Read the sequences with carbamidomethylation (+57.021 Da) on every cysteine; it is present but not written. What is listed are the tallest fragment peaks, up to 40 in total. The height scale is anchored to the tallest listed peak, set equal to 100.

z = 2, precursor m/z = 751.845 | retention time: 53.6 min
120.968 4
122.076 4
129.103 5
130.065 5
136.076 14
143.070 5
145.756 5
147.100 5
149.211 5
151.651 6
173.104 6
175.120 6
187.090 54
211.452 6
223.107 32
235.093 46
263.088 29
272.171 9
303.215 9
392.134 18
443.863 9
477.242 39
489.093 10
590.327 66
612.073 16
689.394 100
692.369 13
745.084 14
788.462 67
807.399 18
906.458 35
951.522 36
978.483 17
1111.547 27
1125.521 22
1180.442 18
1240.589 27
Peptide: MMECYVVLNTSR
Confidence in the match: high, 99%
Calculated monoisotopic mass: 1501.6727 Da
Protein: ER lumen protein retaining receptor 1, putative (PF3D7_1330400.1, Q8IE22)
Protein positions: 85-96
Species: Plasmodium falciparum
Observed mass: 1501.675 Da
Residues whose order the peaks leave open: N9-S11
Peaks accounted for:
120.968 4 ?
122.076 4 ?
129.103 5 ?
130.065 5 ?
136.076 14 Y immonium
143.070 5 ?
145.756 5 ?
147.100 5 ?
149.211 5 ?
151.651 6 ?
173.104 6 ?
175.120 6 y1
187.090 54 ?
211.452 6 ?
223.107 32 ?
235.093 46 a2
263.088 29 b2
272.171 9 ?
303.215 9 ?
392.134 18 b3
443.863 9 ?
477.242 39 y4
489.093 10 ?
590.327 66 y5
612.073 16 ?
689.394 100 y6
692.369 13 ?
745.084 14 ?
788.462 67 y7
807.399 18 ?
906.458 35 ?
951.522 36 y8
978.483 17 ?
1111.547 27 y9
1125.521 22 ?
1180.442 18 ?
1240.589 27 y10

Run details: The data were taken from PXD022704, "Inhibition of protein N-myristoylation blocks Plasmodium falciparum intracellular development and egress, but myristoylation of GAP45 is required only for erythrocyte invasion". The sample under study is from Plasmodium falciparum 3D7. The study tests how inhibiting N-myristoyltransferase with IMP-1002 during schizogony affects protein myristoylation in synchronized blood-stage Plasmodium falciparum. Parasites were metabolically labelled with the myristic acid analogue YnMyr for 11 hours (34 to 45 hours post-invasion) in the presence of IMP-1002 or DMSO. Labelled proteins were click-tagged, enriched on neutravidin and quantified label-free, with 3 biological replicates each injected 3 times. Sample details: strain: 3D7; material: schizont-stage parasites (saponin-lysed infected erythrocytes); treatment: vehicle (DMSO); time: 11 hours labelling, 34 to 45 hours post-invasion; medium: RPMI 1640 with Albumax II; extract: YnMyr-labelled proteins, neutravidin enriched. Digestion was done with trypsin. Instrument used: Q Exactive.